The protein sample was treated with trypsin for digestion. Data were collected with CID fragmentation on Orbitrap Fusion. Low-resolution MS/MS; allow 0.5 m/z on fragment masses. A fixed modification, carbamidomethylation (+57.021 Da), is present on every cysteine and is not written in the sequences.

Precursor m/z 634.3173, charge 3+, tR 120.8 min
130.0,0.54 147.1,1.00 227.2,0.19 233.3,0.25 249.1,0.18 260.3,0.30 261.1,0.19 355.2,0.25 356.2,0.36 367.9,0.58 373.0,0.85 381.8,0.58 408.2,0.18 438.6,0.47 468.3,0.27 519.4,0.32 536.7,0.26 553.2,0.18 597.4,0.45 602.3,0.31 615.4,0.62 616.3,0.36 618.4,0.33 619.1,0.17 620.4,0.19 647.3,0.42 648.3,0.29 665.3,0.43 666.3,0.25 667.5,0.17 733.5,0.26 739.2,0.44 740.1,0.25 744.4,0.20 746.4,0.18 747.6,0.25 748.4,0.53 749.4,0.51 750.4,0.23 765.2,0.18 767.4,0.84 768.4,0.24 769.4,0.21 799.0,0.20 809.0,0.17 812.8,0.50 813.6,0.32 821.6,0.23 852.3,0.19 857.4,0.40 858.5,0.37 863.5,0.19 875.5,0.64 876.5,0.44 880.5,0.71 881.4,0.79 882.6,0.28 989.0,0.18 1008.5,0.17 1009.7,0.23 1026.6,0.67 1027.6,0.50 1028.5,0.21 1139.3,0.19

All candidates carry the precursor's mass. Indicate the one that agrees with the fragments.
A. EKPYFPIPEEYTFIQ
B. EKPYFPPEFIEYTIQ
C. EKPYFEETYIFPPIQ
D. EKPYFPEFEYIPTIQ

A
b and y ion matches: 13 for A, 8 for B, 6 for C and 10 for D.

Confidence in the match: firm, 99%
Fragment assignments:
m/z 147.1: y1
m/z 260.3: y2
m/z 1026.6: y8
m/z 355.2: b3
m/z 665.3: b5
m/z 381.8: b6(2+)
m/z 875.5: b7
m/z 438.6: b7(2+)
m/z 821.6: b13(2+)
m/z 744.4: b6-H2O
m/z 876.5: b7 M+1
m/z 1027.6: y8 M+1